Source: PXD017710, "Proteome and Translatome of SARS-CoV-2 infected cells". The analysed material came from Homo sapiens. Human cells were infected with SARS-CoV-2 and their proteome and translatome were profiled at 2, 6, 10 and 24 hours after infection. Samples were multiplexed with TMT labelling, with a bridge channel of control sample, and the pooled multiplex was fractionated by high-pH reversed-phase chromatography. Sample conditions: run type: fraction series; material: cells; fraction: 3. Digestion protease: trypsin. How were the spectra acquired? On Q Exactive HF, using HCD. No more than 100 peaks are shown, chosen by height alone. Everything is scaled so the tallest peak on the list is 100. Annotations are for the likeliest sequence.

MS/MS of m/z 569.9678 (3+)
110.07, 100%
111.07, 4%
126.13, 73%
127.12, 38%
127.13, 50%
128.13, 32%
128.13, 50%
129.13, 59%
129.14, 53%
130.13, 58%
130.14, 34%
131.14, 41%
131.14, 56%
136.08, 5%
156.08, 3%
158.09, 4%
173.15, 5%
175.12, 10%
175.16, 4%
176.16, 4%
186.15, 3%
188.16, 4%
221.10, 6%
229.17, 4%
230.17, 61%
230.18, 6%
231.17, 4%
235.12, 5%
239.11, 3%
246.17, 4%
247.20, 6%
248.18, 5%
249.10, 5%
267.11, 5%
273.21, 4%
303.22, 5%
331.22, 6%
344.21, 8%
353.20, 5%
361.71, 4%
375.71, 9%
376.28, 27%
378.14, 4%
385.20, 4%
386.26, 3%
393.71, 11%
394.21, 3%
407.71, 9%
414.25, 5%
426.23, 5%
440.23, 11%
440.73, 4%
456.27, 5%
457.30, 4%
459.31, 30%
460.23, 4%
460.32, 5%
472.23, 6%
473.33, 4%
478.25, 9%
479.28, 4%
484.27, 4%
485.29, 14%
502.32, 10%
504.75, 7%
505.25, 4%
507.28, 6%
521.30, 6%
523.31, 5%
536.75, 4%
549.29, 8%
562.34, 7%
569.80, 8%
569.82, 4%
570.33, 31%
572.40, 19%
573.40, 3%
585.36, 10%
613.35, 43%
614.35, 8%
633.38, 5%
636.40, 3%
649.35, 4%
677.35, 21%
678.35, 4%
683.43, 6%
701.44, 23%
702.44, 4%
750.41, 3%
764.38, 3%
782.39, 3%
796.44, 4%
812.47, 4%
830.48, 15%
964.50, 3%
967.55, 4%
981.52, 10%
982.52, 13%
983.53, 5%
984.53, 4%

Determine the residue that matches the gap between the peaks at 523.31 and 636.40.
Gap 113.09: leucine or isoleucine (L/I), residue mass 113.08.

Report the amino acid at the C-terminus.
It is lysine (K).

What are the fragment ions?
- y_1, 376.28
- y_2, 523.31
- y_3, 636.40
- b_1, 331.22
- b_2, 478.25
- b_3, 549.29
- b_4, 677.35
- b_5(2+), 407.71
- b_6(2+), 472.23
- b_7(2+), 536.75
- y_2-CH4SO, 459.31
- y_3-CH4SO, 572.40
- y_4-CH4SO, 701.44
- y_5-CH4SO, 830.48
- y_6-CH4SO, 967.55
- b_2-CH4SO, 414.25
- b_3-CH4SO, 485.29
- b_4-CH4SO, 613.35
- b_5-CH4SO, 750.41
- a_1, 303.22
- a_3, 521.30
- a_4, 649.35
- imm H, 110.07
- cleaved tag, 230.17
- tag reporter, 126.13
- tag reporter, 127.12
- tag reporter, 127.13
- tag reporter, 128.13
- tag reporter, 128.13
- tag reporter, 129.13
- tag reporter, 129.14
- tag reporter, 130.13
- tag reporter, 130.14
- tag reporter, 131.14
- tag reporter, 131.14
- imm H isotope, 111.07
- cleaved tag isotope, 231.17
- y_2-CH4SO isotope, 460.32
- y_3-CH4SO isotope, 573.40
- b_4-CH4SO isotope, 614.35
- b_4 isotope, 678.35
- y_4-CH4SO isotope, 702.44

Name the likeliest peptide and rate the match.
[+229.1629]-TM[+15.9949]AQHEELM[+15.9949]K[+229.1629] - 99%

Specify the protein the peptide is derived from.
Nucleoprotein TPR (TPR, P12270), residues 1255 to 1264.

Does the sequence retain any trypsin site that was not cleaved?
None present.

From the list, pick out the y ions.
y1, y2 and y3.